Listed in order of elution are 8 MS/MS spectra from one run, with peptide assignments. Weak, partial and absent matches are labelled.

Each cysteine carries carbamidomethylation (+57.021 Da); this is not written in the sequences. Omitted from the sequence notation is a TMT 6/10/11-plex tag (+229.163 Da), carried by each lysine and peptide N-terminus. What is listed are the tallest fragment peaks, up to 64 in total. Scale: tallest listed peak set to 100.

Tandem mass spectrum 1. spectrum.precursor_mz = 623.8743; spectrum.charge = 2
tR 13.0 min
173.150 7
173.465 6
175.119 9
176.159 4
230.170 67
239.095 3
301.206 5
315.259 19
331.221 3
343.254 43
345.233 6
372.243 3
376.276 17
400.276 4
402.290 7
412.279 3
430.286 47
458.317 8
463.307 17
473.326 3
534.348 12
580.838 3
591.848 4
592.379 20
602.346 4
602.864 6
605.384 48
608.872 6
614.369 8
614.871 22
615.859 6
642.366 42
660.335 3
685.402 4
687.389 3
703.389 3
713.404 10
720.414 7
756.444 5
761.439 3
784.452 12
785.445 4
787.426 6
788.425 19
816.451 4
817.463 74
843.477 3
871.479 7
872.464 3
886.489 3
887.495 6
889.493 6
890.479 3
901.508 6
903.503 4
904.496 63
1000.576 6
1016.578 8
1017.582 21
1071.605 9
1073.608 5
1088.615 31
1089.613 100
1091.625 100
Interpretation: LSPDAASK, probability 99%
Matched intensity: 54%
Residues whose order the peaks leave open: none
Peak labels: 230.170 whole tag, 315.259 a1, 343.254 b1, 376.276 y1, 402.290 a2, 412.279 b2-H2O, 430.286 b2, 463.307 y2, 534.348 y3, 605.384 y4, 614.369 a4, 614.871 precursor-H2O++, 642.366 b4, 703.389 y5-NH3, 713.404 b5, 720.414 y5, 756.444 a6, 784.452 b6, 817.463 y6, 843.477 a7, 871.479 b7, 886.489 y7-H2O, 904.496 y7

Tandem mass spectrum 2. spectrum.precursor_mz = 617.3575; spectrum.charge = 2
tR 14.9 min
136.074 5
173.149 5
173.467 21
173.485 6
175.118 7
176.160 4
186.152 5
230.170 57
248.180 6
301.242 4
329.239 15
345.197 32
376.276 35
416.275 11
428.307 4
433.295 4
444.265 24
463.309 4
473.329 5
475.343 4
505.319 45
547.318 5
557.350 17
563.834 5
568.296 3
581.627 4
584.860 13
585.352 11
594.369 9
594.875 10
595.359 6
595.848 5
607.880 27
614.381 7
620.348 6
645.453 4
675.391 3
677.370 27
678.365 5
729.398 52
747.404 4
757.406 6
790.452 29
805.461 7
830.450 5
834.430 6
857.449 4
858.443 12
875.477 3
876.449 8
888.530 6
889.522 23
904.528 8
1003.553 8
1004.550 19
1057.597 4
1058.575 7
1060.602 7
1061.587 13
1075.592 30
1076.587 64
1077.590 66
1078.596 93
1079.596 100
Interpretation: DVLGDEK, probability 95%
Matched intensity: 36%
Residues whose order the peaks leave open: none
Peak labels: 230.170 whole tag, 345.197 b1, 376.276 y1, 416.275 a2, 444.265 b2, 505.319 y2, 557.350 b3, 620.348 y3, 677.370 y4, 729.398 b5, 790.452 y5, 830.450 a6, 858.443 b6, 889.522 y6

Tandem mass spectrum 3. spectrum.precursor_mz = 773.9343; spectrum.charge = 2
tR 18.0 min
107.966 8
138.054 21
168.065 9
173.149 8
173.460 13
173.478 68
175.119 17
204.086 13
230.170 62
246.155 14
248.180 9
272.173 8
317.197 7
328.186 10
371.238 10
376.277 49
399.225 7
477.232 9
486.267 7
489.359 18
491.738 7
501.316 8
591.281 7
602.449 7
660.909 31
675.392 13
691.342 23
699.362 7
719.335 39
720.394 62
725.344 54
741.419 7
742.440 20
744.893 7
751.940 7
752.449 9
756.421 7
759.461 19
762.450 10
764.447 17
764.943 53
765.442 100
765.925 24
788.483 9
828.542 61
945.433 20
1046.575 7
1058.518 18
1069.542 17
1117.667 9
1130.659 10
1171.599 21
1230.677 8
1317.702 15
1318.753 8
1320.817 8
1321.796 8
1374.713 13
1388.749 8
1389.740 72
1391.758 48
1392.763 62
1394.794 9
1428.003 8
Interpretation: SCNQPELLK, probability 90%
Matched intensity: 29%
Residues whose order the peaks leave open: P5-E6
Peak labels: 230.170 whole tag, 376.277 y1, 477.232 b2, 489.359 y2, 591.281 b3, 602.449 y3, 691.342 a4, 719.335 b4, 764.943 precursor-H2O++, 828.542 y5, 945.433 b6, 1058.518 b7, 1171.599 b8, 1230.677 y8

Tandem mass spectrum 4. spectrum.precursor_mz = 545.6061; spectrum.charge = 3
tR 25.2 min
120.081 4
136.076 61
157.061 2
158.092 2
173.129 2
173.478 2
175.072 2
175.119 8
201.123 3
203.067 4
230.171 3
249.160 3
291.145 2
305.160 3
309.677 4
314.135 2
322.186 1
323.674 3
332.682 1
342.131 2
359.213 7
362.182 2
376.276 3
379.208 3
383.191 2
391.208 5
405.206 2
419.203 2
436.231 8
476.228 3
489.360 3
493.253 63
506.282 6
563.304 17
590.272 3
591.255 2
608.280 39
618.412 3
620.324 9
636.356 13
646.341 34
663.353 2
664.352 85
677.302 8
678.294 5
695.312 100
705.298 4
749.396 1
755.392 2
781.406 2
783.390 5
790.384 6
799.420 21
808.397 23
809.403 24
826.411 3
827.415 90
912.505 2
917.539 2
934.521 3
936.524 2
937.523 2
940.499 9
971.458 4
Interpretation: EFGTYLSDGGGFR, probability 99%
Matched intensity: 89%
Residues whose order the peaks leave open: none
Peak labels: 120.081 immonium F, 136.076 immonium Y, 158.092 y1-NH3, 173.129 internal-LS-CO, 175.072 internal-SD-CO, 175.119 y1, 201.123 internal-LS, 203.067 internal-SD, 230.171 whole tag, 305.160 y2-NH3, 322.186 y2, 359.213 b1, 362.182 y3-NH3, 379.208 y3, 419.203 y4-NH3, 436.231 y4, 476.228 y5-NH3, 493.253 y5, 506.282 b2, 563.304 b3, 590.272 y6-H2O, 591.255 y6-NH3, 608.280 y6, 636.356 a4, 646.341 b4-H2O, 664.352 b4, 677.302 y7-H2O, 695.312 y7, 790.384 y8-H2O, 799.420 a5, 808.397 y8, 809.403 b5-H2O, 827.415 b5, 912.505 a6, 940.499 b6, 971.458 y9

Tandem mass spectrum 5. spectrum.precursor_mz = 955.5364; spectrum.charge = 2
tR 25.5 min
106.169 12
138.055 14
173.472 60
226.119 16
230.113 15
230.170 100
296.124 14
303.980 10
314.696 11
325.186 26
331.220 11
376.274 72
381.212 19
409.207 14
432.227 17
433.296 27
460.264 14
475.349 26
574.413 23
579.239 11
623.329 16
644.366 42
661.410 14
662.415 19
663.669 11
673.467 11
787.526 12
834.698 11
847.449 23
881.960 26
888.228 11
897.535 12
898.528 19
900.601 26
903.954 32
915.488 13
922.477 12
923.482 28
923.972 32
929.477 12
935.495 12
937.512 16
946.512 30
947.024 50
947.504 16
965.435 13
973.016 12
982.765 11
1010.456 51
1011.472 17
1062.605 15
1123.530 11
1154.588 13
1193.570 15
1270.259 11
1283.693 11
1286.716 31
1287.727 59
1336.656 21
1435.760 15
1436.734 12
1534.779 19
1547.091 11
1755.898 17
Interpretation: TEGFSGSDINVVVK, probability 85%; alternatively another sequence or form, probability 15%
Matched intensity: 34%
Residues whose order the peaks leave open: G3-D8, N10-V11
Peak labels: 230.170 whole tag, 331.220 b1, 376.274 y1, 460.264 b2, 475.349 y2, 574.413 y3, 787.526 y5, 900.601 y6, 946.512 precursor-H2O++, 947.024 precursor-NH3++, 1010.456 b8, 1123.530 b9, 1336.656 b11, 1534.779 b13

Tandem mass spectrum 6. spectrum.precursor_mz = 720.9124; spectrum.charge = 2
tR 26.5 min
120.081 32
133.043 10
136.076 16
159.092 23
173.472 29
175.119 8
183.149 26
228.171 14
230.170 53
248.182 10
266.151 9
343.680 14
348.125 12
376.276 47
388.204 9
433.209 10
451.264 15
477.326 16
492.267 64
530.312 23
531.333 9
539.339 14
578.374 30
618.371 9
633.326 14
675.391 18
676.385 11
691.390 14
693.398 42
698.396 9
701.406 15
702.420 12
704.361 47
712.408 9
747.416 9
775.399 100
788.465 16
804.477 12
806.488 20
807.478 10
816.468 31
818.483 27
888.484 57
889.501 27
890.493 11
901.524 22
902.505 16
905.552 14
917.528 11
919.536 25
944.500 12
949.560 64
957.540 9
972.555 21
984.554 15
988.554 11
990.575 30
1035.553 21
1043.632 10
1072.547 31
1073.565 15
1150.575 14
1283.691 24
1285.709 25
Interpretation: FDPEAIYK, probability 30%; alternatively another sequence or form, probability 70%
Peak labels: 120.081 immonium F, 136.076 immonium Y, 230.170 whole tag, 376.276 y1, 492.267 b2, 539.339 y2, 712.408 precursor-NH3++, 949.560 y6

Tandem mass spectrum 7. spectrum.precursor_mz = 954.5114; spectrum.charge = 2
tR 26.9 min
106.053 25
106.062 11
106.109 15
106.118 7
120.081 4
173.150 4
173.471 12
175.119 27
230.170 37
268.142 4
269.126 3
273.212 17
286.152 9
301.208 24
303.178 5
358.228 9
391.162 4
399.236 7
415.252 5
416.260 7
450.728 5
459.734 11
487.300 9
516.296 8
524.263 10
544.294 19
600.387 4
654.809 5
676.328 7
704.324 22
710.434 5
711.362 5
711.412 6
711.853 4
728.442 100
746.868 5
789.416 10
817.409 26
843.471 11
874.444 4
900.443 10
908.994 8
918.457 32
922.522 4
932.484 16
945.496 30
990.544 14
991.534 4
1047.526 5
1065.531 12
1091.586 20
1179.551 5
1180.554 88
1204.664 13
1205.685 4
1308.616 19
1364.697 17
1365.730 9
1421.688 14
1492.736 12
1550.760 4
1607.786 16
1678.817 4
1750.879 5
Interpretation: unassigned

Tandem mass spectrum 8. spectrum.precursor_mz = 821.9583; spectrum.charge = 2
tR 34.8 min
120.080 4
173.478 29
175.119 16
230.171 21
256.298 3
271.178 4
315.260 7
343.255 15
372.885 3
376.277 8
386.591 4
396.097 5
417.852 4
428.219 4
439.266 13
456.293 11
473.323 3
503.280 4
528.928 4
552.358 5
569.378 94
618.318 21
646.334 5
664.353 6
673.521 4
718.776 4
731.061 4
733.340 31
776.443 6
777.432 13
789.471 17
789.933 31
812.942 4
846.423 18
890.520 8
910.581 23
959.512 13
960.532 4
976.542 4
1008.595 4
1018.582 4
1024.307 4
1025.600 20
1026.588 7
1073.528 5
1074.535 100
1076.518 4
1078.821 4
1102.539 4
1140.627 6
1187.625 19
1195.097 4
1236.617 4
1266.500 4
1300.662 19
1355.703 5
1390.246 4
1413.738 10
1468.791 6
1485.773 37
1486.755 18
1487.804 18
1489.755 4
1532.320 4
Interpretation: LCDDLLDLPALR, probability 99%
Matched intensity: 60%
Residues whose order the peaks leave open: P9-A10
Peak labels: 175.119 y1, 230.171 whole tag, 271.178 y2-NH3, 315.260 a1, 343.255 b1, 439.266 y4-NH3, 456.293 y4, 503.280 b2, 552.358 y5-NH3, 569.378 y5, 618.318 b3, 733.340 b4, 812.942 precursor-H2O++, 846.423 b5, 910.581 y8, 959.512 b6, 1025.600 y9, 1074.535 b7, 1140.627 y10, 1187.625 b8, 1300.662 y11, 1355.703 b10, 1468.791 b11

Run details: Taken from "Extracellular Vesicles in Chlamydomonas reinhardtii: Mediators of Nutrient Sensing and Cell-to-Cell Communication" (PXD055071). The sample was taken from Chlamydomonas reinhardtii. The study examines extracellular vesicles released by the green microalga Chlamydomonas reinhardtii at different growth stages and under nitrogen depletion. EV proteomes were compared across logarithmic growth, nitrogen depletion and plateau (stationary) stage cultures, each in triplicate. Conditions of this sample: material: extracellular vesicles from culture medium. Protease for the digest: trypsin. Fragment spectra were generated by HCD and measured on Orbitrap Fusion.